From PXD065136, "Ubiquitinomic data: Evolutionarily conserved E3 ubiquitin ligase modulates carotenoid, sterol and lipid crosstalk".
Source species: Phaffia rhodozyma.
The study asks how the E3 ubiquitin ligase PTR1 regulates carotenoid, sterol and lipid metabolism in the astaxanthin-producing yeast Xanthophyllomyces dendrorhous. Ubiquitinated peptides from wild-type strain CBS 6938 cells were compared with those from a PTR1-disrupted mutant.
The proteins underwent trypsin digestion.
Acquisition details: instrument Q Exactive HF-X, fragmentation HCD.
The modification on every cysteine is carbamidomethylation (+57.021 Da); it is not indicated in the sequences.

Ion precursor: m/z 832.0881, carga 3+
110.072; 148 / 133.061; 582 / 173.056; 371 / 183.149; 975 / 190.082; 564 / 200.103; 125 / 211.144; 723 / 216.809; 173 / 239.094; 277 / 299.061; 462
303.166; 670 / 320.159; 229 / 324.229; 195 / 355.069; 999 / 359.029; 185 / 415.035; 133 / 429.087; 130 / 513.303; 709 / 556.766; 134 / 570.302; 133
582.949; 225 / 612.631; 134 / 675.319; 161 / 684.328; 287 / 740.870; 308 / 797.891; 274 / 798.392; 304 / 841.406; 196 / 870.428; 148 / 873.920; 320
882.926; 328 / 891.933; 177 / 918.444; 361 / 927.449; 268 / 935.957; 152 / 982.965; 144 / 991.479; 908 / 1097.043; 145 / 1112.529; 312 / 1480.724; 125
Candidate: TFAIHGYAHNPSAINSTAQPIIGN, probability 99%
Formula: C111H168N32O34
Error: +1.0 ppm
Share of listed intensity explained: 74%
Source protein: Pre-mRNA-processing factor 17 (A0A0F7SRN1)
Organism: Phaffia rhodozyma
Measured neutral mass: 2493.242 Da
Cleavage: one end was not made by the enzyme
Stretches of unproven order: T1-A3, I4-H5, G6-N10, P11-A13, P20-I21
Explained peaks: [(183.15, "PI-CO internal"), (991.48, "b19^2+"), (211.14, "PI internal"), (513.30, "y5"), (303.17, "y3"), (133.06, "y1"), (190.08, "y2"), (173.06, "y2-NH3"), (918.44, "b18-H2O^2+"), (882.93, "b17-H2O^2+"), (1112.53, "b10"), (740.87, "b14^2+"), (798.39, "b15^2+ isotope"), (684.33, "b13^2+"), (797.89, "b15^2+"), (927.45, "b18^2+"), (320.16, "b3"), (841.41, "b16^2+"), (324.23, "PII internal"), (891.93, "b17^2+"), (675.32, "b13-H2O^2+"), (110.07, "immonium H"), (982.97, "b19-NH3^2+"), (556.77, "b10^2+"), (570.30, "b5"), (200.10, "AQ internal"), (1480.72, "b14")]